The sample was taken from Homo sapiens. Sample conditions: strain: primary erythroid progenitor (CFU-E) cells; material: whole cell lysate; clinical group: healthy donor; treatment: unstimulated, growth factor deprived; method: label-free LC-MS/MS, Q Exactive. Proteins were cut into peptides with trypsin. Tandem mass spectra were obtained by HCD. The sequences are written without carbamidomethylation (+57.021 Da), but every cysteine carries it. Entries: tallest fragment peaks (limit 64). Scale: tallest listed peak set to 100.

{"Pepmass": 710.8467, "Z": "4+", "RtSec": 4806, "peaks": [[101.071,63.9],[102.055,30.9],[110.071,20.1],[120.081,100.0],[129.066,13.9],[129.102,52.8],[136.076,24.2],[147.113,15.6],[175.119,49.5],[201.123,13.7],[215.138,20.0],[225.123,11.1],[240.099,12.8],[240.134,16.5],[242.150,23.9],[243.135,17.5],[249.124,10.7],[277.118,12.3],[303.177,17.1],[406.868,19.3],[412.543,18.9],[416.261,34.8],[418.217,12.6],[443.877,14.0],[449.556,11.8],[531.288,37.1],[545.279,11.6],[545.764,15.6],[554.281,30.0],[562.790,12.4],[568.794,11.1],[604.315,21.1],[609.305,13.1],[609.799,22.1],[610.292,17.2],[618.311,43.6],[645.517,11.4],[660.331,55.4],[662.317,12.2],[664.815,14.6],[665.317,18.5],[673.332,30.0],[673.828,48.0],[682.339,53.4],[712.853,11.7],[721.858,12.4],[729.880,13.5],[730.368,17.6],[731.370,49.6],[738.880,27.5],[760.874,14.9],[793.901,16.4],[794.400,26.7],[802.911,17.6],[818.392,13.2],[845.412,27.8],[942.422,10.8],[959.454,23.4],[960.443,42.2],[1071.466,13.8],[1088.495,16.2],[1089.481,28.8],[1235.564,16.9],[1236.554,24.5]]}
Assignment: QKGTQLHEANQQLQFENNAEDLQR via the M+1 peak
P(correct): 0.55
Runners-up: QKGTQLHEANQQLQFEN[Deamidated]NAEDLQR 0.30; something unlisted 0.15
Protein's organism: Homo sapiens
Peaks accounted for (top candidate): 120.08 is b2-H2O²⁺, 101.07 is a1, 660.33 is y5, 682.34 is b12²⁺, 731.37 is y6, 175.12 is y1, 673.83 is b12-NH3²⁺, 618.31 is b11²⁺, 531.29 is y4, 416.26 is y3, 102.06 is Imm-E, 673.33 is b12-H2O²⁺, 554.28 is b10²⁺, 845.41 is y7, 738.88 is b13²⁺, 794.40 is b14-NH3²⁺, 242.15 is internal QL, 959.45 is y8, 609.80 is b11-NH3²⁺, 110.07 is Imm-H, 412.54 is b11³⁺, 730.37 is b13-NH3²⁺, 802.91 is b14²⁺, 303.18 is y2, 1235.56 is y10, 240.13 is b2-NH3, 793.90 is b14-H2O²⁺, 1088.50 is y9, 545.76 is b10-NH3²⁺, 1071.47 is y9-NH3, 729.88 is b13-H2O²⁺, 609.31 is b11-H2O²⁺, 277.12 is internal FE, 545.28 is b10-H2O²⁺, 942.42 is y8-NH3, 249.12 is internal FE-CO